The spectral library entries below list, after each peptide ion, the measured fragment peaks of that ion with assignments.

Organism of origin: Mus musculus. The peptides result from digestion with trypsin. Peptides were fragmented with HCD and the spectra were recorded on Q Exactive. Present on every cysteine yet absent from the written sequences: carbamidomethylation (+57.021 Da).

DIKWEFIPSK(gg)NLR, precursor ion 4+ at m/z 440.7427
[
828.469,10 [y6]
819.402,22 [b6]
801.393,3 [b6-H2O]
791.406,3 [a6]
771.447,2
742.396,1
741.403,3
733.402,2
731.416,43 [y5]
714.406,6
713.404,3 [y5-H2O]
704.376,3
674.394,7
672.336,15 [b5]
654.343,1
645.377,4
644.384,12 [y4]
617.373,4
591.292,14 [int(KWEF)]
587.360,1
573.281,2
563.296,3
546.270,1
543.291,3 [b4]
525.281,2 [b4-H2O]
514.765,1
504.275,4
486.266,1
463.195,5 [int(WEF)]
444.225,3 [int(KWE)]
416.228,1
414.738,100 [y6^2+]
406.223,4 [y6-NH3^2+]
405.732,4 [y6-H2O^2+]
402.245,10 [y3]
396.211,3
387.693,1
386.227,23
385.218,1 [y3-NH3]
366.212,3 [y5^2+]
357.717,11
357.210,3 [b3]
337.700,2
316.130,4 [int(WE)]
294.183,1
288.203,6 [y2]
276.828,2 [y6^3+]
257.821,6
233.165,4
231.149,2
229.118,3 [b2]
201.123,19 [a2]
193.139,4
185.092,5 [int(PS)]
175.119,9 [y1]
159.091,3 [Imm-W]
157.097,6 [int(PS-CO)]
141.102,2
130.065,5
129.102,12
]
Match confidence: firm, 99%

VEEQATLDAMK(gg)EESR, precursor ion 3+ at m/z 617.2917
[
1364.646,32 [y11]
1293.607,36 [y10]
1192.557,36 [y9]
1079.477,90 [y8]
964.450,62 [y7]
900.426,10
893.412,35 [y6]
802.381,10 [y13-H2O^2+]
762.374,59 [y5]
737.844,13 [y12-H2O^2+]
731.659,10
698.856,12
682.829,12 [y11^2+]
586.963,10
524.263,28
520.232,43 [y4]
512.225,9
482.732,12 [y7^2+]
412.185,8
394.173,13
391.191,10 [y3]
369.142,11
358.163,11 [b3]
311.135,10
307.142,8
300.155,7 [int(LDA)]
262.151,40 [y2]
258.107,15 [int(EQ)]
243.109,9
241.081,12
240.097,27 [int(EQ-H2O)]
229.118,70 [b2]
213.160,7
201.123,100 [a2]
200.103,9 [int(QA)]
187.144,11
185.165,26
175.120,24 [y1]
159.113,12
159.092,9
136.075,27
129.102,11
129.065,7
]
Match confidence: firm, 99%